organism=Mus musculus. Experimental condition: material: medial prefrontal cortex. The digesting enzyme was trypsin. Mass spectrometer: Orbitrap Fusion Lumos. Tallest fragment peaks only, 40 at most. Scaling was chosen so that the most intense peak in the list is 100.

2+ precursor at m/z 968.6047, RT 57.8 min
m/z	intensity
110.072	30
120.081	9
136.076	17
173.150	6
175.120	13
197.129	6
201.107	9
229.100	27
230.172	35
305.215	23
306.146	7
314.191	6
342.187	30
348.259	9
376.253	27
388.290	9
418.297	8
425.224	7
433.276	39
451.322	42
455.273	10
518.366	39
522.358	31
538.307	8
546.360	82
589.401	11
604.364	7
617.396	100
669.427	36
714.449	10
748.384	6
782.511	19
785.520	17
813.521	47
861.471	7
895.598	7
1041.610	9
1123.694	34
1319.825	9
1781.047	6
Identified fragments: 451.32 -> y1 +K[TMTpro], 522.36 -> y2 +A, 669.43 -> y3 +F, 782.51 -> y4 +I, 895.60 -> y5 +I, 1123.69 -> y7 +PM, 1319.83 -> y9 +PV, 376.25 -> b1 +[TMTpro]-A, 433.28 -> b2 +G, 546.36 -> b3 +L, 617.40 -> b4 +A, 714.45 -> b5 +P, 813.52 -> b6 +V, 1041.61 -> b8 +PM, 348.26 -> a1, 518.37 -> a3, 589.40 -> a4, 785.52 -> a6, 197.13 -> int. PV, 201.11 -> int. PM-CO, 229.10 -> int. PM, 342.19 -> int. PMI, 425.22 -> int. PVPM, 455.27 -> int. PMII, 538.31 -> int. PVPMI, 120.08 -> Imm-F, 305.22 -> cleaved tag
Best hit: [TMTpro]-AGLAPVPMIIFAK[TMTpro]
Probability: 99%
Chemical formula: C80[13C]14H156N16[15N]4O20S
Calculated mass: 1935.1877 Da
Explained intensity: 82%
Bonds covered: 11 of 12
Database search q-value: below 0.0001
Organism: Mus musculus
Observed mass: 1935.195 Da
Residues the ladder does not order: P7-M8